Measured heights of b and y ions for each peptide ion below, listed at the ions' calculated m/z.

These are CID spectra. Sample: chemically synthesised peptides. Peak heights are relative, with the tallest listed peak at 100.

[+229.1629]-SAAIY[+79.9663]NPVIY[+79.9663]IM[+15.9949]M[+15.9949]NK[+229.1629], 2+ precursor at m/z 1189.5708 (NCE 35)
376.28=10(y1) 388.24=3(b2)
459.28=6(b3) 490.32=3(y2)
572.36=5(b4) 637.35=2(y3)
676.83=2(y8++) 725.36=1(y9++)
784.39=4(y4) 815.39=9(b5)
897.47=6(y5) 929.43=19(b6)
960.44=7(y12++) 1026.49=3(b7)
1031.47=4(y14++) 1125.55=69(b8)
1140.50=100(y6) 1238.64=11(b9)
1253.59=8(y7) 1352.66=3(y8)
1449.71=10(y9) 1481.67=5(b10)
1563.75=4(y10) 1594.75=4(b11)
1741.79=2(b12) 1806.78=3(y11)
1888.82=1(b13) 1919.87=2(y12)
1990.90=2(y13)

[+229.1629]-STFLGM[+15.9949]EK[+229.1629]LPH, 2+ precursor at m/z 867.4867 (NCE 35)
253.13=3(y2) 317.20=2(b1)
366.21=1(y3) 418.25=4(b2)
565.32=10(b3) 678.40=15(b4)
684.88=31(b8++) 709.39=81(y10++)
723.47=12(y4) 735.42=7(b5)
741.43=100(b9++) 789.95=19(b10++)
852.51=5(y5) 882.46=2(b6)
999.55=2(y6) 1011.50=7(b7)
1056.57=10(y7) 1169.66=5(y8)
1316.72=3(y9) 1368.76=4(b8)
1417.77=15(y10) 1481.84=16(b9)
1578.90=4(b10)

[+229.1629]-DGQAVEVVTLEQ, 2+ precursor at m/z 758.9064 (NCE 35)
276.12=12(y2) 345.20=14(b1)
389.20=12(y3) 490.25=45(y4)
530.28=17(b3) 589.32=29(y5)
601.31=2(b4) 688.39=17(y6)
700.38=17(b5) 817.43=17(y7)
829.43=7(b6) 928.49=55(b7)
987.54=2(y9) 1027.56=88(b8)
1128.61=33(b9) 1172.62=2(y11)
1241.69=100(b10) 1370.74=29(b11)

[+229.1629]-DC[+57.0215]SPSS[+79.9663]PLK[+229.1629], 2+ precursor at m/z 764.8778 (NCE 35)
345.20=9(b1) 376.28=19(y1)
377.21=3(y4++) 489.36=2(y2)
505.23=5(b2) 586.41=100(y3)
592.26=17(b3) 592.78=3(y8++)
689.31=5(b4) 753.41=1(y4)
776.34=3(b5) 840.44=4(y5)
937.50=6(y6) 1024.53=1(y7)
1153.48=8(b8) 1184.56=1(y8)

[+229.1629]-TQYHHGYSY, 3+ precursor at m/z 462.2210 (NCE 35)
182.08=34(y1) 269.11=22(y2)
331.22=3(b1) 380.20=23(b4++)
382.16=1(y6++) 432.18=5(y3)
448.73=16(b5++) 477.24=17(b6++)
489.20=16(y4) 558.77=100(b7++)
602.29=94(b8++) 622.34=2(b3)
759.40=4(b4)

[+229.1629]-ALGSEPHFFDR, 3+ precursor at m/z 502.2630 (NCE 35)
175.12=9(y1) 290.15=1(y2)
301.21=2(b1) 361.17=25(y5++)
409.70=82(y6++) 414.29=3(b2)
437.21=16(y3) 461.25=16(b7++)
471.31=5(b3) 534.79=8(b8++)
558.34=11(b4) 584.28=59(y4)
602.79=2(y10++) 608.32=1(b9++)
665.84=35(b10++) 687.39=100(b5)
721.34=12(y5) 784.44=6(b6)
818.39=9(y6)

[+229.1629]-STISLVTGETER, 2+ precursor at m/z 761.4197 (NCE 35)
304.16=3(y2) 317.20=22(b1)
346.66=1(y6++) 405.21=39(y3)
418.25=38(b2) 531.33=43(b3)
534.25=3(y4) 591.27=22(y5)
618.37=48(b4) 692.32=42(y6)
731.45=74(b5) 791.39=38(y7)
830.52=90(b6) 904.47=29(y8)
931.57=37(b7) 988.59=12(b8)
991.51=100(y9) 1104.59=35(y10)
1117.63=54(b9) 1205.64=42(y11)
1218.68=10(b10) 1347.72=35(b11)

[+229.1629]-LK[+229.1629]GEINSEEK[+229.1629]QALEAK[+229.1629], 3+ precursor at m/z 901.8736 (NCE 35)
343.25=10(b1) 376.28=52(y1)
443.79=10(b4++) 447.31=81(y2)
500.33=3(b5++) 557.36=10(b6++)
576.36=55(y3) 600.87=6(b7++)
623.40=65(y7++) 665.39=13(b8++)
687.92=48(y8++) 689.44=71(y4)
700.51=39(b2) 729.91=16(b9++)
752.44=6(y9++) 757.53=16(b3)
760.48=68(y5) 795.96=32(y10++)
852.98=23(y11++) 886.58=55(b4)
888.54=29(y6) 908.54=39(b10++)
909.52=23(y12++) 972.57=87(b11++)
974.04=10(y13++) 999.66=23(b5)
1002.55=39(y14++) 1008.09=71(b12++)
1064.63=42(b13++) 1113.70=26(b6)
1129.15=100(b14++) 1164.67=68(b15++)
1181.18=29(y15++) 1200.74=13(b7)
1245.79=16(y7) 1329.78=39(b8)
1374.84=6(y8) 1458.82=45(b9)
1503.88=3(y9) 1590.91=6(y10)
1704.95=3(y11) 1818.04=3(y12)

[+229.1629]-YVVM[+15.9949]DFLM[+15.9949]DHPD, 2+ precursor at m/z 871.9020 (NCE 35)
368.16=8(y3) 372.16=2(y6++)
393.23=15(b1) 445.69=2(y7++)
483.18=3(y4) 492.30=14(b2)
576.72=1(y9++) 591.37=25(b3)
626.25=1(y10++) 630.22=6(y5)
675.79=3(y11++) 738.41=14(b4)
743.30=96(y6) 756.86=64(b10++)
805.38=100(b11++) 853.43=76(b5)
890.37=27(y7) 1000.50=11(b6)
1005.40=5(y8) 1113.59=16(b7)
1152.43=4(y9) 1251.50=6(y10)
1260.62=12(b8) 1350.57=6(y11)
1375.65=31(b9) 1512.71=9(b10)

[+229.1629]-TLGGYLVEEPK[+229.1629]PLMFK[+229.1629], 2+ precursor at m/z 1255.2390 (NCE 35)
376.28=9(y1) 444.30=5(b2)
501.32=9(b3) 523.34=9(y2)
558.34=13(b4) 654.38=4(y3)
721.41=45(b5) 724.44=1(y8++)
767.47=4(y4) 788.96=8(y9++)
823.48=14(b11++) 834.49=50(b6)
838.50=7(y10++) 864.52=72(y5)
895.04=3(y11++) 928.55=5(b13++)
933.56=38(b7) 976.57=1(y12++)
994.07=7(b14++) 1005.08=2(y13++)
1062.60=54(b8) 1067.60=11(b15++)
1090.13=7(y15++) 1191.65=81(b9)
1221.78=10(y6) 1288.70=3(b10)
1318.83=100(y7) 1447.87=31(y8)
1576.92=30(y9) 1645.96=17(b11)
1675.99=21(y10) 1789.07=7(y11)
1856.09=4(b13) 1987.13=5(b14)